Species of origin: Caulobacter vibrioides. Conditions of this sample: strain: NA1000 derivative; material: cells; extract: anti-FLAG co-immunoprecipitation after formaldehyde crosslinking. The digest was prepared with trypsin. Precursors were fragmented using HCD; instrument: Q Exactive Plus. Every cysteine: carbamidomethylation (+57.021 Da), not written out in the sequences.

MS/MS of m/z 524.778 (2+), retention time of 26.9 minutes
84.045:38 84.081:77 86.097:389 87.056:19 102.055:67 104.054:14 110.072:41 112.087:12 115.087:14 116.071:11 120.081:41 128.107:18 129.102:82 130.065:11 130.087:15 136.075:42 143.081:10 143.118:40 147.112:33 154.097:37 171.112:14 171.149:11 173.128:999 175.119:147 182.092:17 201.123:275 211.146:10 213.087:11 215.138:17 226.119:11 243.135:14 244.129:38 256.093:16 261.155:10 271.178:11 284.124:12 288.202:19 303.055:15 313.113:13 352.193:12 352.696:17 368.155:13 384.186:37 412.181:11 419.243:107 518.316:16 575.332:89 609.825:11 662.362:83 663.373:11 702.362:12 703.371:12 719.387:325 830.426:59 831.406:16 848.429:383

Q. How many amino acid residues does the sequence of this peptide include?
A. Its length is 10 residues.

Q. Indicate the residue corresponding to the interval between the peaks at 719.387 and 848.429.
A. The peaks are 129.042 apart, matching glutamate (E) with residue mass 129.043.

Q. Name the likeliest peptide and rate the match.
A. {"SLEGSGVMIR": "99%"}

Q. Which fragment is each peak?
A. 84.05 [imm. E-H2O], 86.10 [imm. L/I], 102.06 [imm. E], 104.05 [imm. M], 112.09 [imm. R-NH3], 173.13 [a2], 175.12 [y1], 201.12 [b2], 215.14 [int. LE-CO], 226.12 [int. SGV-H2O], 243.14 [int. LE], 244.13 [int. SGV], 271.18 [y2-NH3], 288.20 [y2], 419.24 [y3], 518.32 [y4], 575.33 [y5], 662.36 [y6], 702.36 [y7-NH3], 719.39 [y7], 830.43 [y8-H2O], 831.41 [y8-NH3], 848.43 [y8]

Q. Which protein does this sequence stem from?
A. Outer membrane protein (CCNA_00201, A0A0H3C5D4), residues 96 to 105.

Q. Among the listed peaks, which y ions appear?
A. y1, y2, y3, y4, y5, y6, y7 and y8.